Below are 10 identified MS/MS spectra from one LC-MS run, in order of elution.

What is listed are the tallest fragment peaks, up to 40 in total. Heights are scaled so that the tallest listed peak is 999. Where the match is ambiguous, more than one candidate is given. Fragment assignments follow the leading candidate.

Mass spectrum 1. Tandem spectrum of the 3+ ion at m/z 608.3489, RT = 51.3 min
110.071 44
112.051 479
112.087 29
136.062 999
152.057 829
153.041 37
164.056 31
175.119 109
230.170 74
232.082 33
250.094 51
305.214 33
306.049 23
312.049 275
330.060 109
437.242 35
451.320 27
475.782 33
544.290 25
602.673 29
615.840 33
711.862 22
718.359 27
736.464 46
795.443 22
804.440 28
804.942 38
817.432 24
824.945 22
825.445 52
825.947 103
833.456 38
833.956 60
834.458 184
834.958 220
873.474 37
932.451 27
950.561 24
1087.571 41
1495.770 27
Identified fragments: {"175.119": "y1 +R", "736.464": "y3 +EK(+304.21)", "950.561": "y5 +VD", "475.782": "y5^2+", "873.474": "b5", "437.242": "b5^2+", "1087.571": "b7 +VD", "544.290": "b7^2+", "834.458": "y4-NH3", "602.673": "parent-NH3^3+", "112.087": "immonium R-NH3", "305.214": "whole tag"}
Call: (+304.21)-AERPDVDEK(+304.21)R (probable)

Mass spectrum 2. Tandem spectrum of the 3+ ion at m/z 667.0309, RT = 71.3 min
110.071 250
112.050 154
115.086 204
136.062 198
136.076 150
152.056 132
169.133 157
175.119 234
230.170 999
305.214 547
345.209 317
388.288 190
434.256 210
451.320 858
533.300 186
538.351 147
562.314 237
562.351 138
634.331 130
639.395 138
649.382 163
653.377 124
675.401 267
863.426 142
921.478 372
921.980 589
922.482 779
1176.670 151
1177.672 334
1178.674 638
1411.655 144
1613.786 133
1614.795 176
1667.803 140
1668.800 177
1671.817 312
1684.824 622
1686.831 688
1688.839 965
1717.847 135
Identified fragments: {"451.320": "y1 +K(+304.21)", "434.256": "b1 +(+304.21)-E", "562.314": "b2 +Q", "675.401": "b3 +L", "562.351": "y2-NH3", "305.214": "whole tag"}
Call: (+304.21)-EQLMREEAEQK(+304.21) (probable)

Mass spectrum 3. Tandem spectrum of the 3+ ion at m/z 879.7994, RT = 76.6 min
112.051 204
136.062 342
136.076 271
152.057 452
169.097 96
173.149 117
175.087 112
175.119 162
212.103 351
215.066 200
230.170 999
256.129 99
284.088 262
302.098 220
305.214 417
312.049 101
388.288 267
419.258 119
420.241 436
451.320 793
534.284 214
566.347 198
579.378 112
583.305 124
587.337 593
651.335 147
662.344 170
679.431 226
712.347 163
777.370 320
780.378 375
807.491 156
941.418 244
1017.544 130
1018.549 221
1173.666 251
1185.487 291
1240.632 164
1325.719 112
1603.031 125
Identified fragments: {"451.320": "y1 +K(+304.21)", "566.347": "y2 +D", "679.431": "y3 +L", "807.491": "y4 +Q", "420.241": "b1 +(+304.21)-D", "583.305": "b2 +Y", "712.347": "b3 +E", "941.418": "b5 +ND", "1185.487": "b7 +ED", "136.076": "immonium Y", "305.214": "whole tag"}
Call: (+304.21)-DYENDEDVNK(+304.21)QLDK(+304.21) (confident)

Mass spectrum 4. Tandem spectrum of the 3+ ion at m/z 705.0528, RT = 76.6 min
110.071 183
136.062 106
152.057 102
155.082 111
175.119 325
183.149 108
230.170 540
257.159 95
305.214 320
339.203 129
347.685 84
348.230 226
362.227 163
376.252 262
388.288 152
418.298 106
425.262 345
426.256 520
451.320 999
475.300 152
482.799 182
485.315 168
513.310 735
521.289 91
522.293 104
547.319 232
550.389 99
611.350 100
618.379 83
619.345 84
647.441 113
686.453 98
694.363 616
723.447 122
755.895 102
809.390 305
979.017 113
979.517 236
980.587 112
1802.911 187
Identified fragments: {"175.119": "y1 +R", "980.587": "y5", "418.298": "b1 +(+304.21)-L", "618.379": "b3 +AE", "305.214": "whole tag"}
Call: (+304.21)-LAEQEEEPEK(+304.21)FR (probable)
Probable second peptide in the scan: (+304.21)-AHPLQLEQSSDPSNSIDGPDHLR, 4+, precursor 705.11. Ions: y3 425.262, b2 513.310, y6 694.363, b4 723.447, y7 809.390

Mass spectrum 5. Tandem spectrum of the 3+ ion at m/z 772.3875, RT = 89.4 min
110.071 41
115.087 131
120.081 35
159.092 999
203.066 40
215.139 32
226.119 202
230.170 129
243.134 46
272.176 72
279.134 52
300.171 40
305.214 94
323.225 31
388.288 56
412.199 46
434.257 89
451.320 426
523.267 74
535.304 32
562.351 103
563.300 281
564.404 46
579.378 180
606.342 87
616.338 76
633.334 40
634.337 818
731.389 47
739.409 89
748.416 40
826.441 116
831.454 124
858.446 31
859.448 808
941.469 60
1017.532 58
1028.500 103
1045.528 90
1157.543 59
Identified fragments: {"451.320": "y1 +K(+304.21)", "579.378": "y2 +Q", "739.409": "y3 +C(+57.02)", "826.441": "y4 +S", "941.469": "y5 +D", "1028.500": "y6 +S", "1157.543": "y7 +E", "434.257": "b1 +(+304.21)-E", "563.300": "b2 +E", "634.337": "b3 +A", "731.389": "b4 +P", "859.448": "b5 +Q", "1045.528": "b6 +W", "562.351": "y2-NH3", "535.304": "a2", "606.342": "a3", "831.454": "a5", "1017.532": "a6", "203.066": "int(SD)", "215.139": "int(LE-CO)", "226.119": "int(PQ)", "243.134": "int(LE)", "272.176": "int(WL-CO)", "300.171": "int(WL)", "412.199": "int(PQW)", "159.092": "immonium W", "305.214": "whole tag"}
Call: (+304.21)-EEAPQWLESDSC(+57.02)QK(+304.21) (confident)

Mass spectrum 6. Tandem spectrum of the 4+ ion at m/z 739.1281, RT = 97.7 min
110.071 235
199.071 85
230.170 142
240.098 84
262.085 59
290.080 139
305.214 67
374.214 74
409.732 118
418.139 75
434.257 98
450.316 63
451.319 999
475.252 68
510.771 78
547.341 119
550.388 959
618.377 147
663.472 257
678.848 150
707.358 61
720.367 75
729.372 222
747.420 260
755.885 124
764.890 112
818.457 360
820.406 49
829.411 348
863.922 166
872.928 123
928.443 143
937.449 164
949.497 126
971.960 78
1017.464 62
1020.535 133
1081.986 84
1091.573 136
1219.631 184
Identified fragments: {"451.319": "y1 +K(+304.21)", "550.388": "y2 +V", "663.472": "y3 +L", "434.257": "b1 +(+304.21)-E", "547.341": "b2 +L", "618.377": "b3 +A", "747.420": "b4 +E", "818.457": "b5 +A", "949.497": "b6 +M", "1020.535": "b7 +A", "1091.573": "b8 +A", "1219.631": "b9 +Q", "678.848": "b10^2+ +H", "729.372": "b11^2+ +T", "764.890": "b12^2+ +A", "829.411": "b13^2+ +E", "872.928": "b14^2+ +S", "937.449": "b15^2+ +E", "1017.464": "b16^2+ +C(+57.02)", "1081.986": "b17^2+ +E", "720.367": "b11-H2O^2+", "755.885": "b12-H2O^2+", "820.406": "b13-H2O^2+", "863.922": "b14-H2O^2+", "928.443": "b15-H2O^2+", "262.085": "int(EC(+57.02)-CO)", "290.080": "int(EC(+57.02))", "418.139": "int(C(+57.02)EQ)", "110.071": "immonium H", "305.214": "whole tag"}
Call: (+304.21)-ELAEAMAAQHTAESEC(+57.02)EQLVK(+304.21) (confident)

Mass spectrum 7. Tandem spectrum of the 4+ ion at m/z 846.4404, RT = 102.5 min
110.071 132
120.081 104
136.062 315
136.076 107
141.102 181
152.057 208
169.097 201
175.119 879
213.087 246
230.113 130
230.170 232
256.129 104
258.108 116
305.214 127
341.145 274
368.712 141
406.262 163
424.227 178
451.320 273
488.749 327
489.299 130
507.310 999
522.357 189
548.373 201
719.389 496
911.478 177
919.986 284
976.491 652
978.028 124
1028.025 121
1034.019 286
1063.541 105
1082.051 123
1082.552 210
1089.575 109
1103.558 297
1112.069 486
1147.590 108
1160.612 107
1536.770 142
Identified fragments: {"175.119": "y1 +R", "919.986": "y14^2+", "1028.025": "y16^2+ +SE", "1063.541": "y17^2+ +A", "1112.069": "y18^2+ +P", "1147.590": "y19^2+ +A", "406.262": "b1 +(+304.21)-T", "507.310": "b2 +T", "719.389": "b4 +PD", "976.491": "b6 +QE", "1089.575": "b7 +L", "1160.612": "b8 +A", "911.478": "y14-NH3^2+", "1103.558": "y18-NH3^2+", "489.299": "b2-H2O", "141.102": "int(AP-CO)", "169.097": "int(AP)", "213.087": "int(PD)", "230.113": "int(QE-CO)", "256.129": "int(PAS)", "258.108": "int(QE)", "341.145": "int(PDQ)", "305.214": "whole tag"}
Call: (+304.21)-TTPDQELAPASEPVWERPWSVEEIRR (probable)

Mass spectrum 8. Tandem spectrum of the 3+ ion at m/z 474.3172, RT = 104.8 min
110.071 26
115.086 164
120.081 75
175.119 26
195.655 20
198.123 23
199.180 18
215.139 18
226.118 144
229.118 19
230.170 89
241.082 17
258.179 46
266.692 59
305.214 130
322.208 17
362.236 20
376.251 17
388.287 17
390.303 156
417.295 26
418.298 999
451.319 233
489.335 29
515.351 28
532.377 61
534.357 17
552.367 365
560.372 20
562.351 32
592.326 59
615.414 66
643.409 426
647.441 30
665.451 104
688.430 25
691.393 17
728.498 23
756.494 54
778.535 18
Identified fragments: {"451.319": "y1 +K(+304.21)", "552.367": "y2 +T", "665.451": "y3 +L", "778.535": "y4 +I", "418.298": "b1 +(+304.21)-I", "515.351": "b2 +P", "643.409": "b3 +Q", "756.494": "b4 +I", "534.357": "y2-H2O", "647.441": "y3-H2O", "390.303": "a1", "615.414": "a3", "728.498": "a4", "198.123": "int(PQ-CO)", "215.139": "int(LT)", "226.118": "int(PQ)", "305.214": "whole tag"}
Call: (+304.21)-IPQILTK(+304.21) (confident)

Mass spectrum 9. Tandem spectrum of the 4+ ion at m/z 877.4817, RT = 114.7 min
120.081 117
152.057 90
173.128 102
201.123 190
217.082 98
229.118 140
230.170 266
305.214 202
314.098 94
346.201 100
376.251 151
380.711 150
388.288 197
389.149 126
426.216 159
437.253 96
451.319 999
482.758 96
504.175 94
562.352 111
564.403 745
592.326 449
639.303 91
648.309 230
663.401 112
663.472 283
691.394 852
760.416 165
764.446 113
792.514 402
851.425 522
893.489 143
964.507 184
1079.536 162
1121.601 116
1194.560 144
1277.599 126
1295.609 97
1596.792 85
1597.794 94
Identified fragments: {"451.319": "y1 +K(+304.21)", "564.403": "y2 +L", "663.472": "y3 +V", "792.514": "y4 +E", "376.251": "b1 +(+304.21)-A", "592.326": "b3 +SE", "691.394": "b4 +V", "851.425": "b5 +C(+57.02)", "964.507": "b6 +L", "1079.536": "b7 +D", "1194.560": "b8 +D", "1295.609": "b9 +T", "1277.599": "b9-H2O", "663.401": "a4", "173.128": "int(TV-CO)", "201.123": "int(TV)", "217.082": "int(SE)", "229.118": "int(EV)", "389.149": "int(EVC(+57.02))", "504.175": "int(C(+57.02)LDD)", "562.352": "int(EK(+304.21))", "764.446": "int(TTEK(+304.21))", "305.214": "whole tag"}
Call: (+304.21)-ASEVC(+57.02)LDDTVTTEK(+304.21)ELDTVEVLK(+304.21) (confident)

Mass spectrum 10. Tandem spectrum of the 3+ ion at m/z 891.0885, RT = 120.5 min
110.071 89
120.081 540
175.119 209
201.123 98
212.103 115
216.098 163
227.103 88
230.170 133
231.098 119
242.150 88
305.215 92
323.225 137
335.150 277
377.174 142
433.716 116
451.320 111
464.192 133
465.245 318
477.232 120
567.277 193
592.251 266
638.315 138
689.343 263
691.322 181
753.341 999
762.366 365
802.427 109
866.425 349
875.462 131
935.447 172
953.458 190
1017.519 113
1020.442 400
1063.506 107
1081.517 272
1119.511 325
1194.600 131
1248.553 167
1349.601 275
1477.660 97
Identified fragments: {"175.119": "y1 +R", "335.150": "y2 +C(+57.02)", "464.192": "y3 +E", "592.251": "y4 +Q", "691.322": "y5 +V", "1020.442": "y8 +EEA", "1119.511": "y9 +V", "1248.553": "y10 +E", "1349.601": "y11 +T", "1477.660": "y12 +Q", "567.277": "b2 +(+304.21)-M(+15.99)D", "638.315": "b3 +A", "753.341": "b4 +D", "866.425": "b5 +L", "953.458": "b6 +S", "1081.517": "b7 +Q", "1194.600": "b8 +L", "689.343": "b4-CH4SO", "802.427": "b5-CH4SO", "935.447": "b6-H2O", "1017.519": "b7-CH4SO", "1063.506": "b7-H2O", "201.123": "int(LS)", "216.098": "int(SQ)", "231.098": "int(TE)", "242.150": "int(QL)", "305.215": "whole tag"}
Call: (+304.21)-M(+15.99)DADLSQLQTEVEEAVQEC(+57.02)R (confident)

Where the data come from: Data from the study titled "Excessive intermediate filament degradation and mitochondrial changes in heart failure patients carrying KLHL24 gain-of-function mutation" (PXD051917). Species of origin: Homo sapiens. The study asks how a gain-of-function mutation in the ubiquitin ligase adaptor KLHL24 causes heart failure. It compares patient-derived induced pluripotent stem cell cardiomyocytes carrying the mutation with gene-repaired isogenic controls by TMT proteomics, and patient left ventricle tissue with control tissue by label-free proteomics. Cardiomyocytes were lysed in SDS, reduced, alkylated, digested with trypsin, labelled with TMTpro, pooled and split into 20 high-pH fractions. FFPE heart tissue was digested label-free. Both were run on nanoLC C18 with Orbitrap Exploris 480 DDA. The protease here was trypsin. How were the spectra acquired? On Orbitrap Exploris 480, using HCD.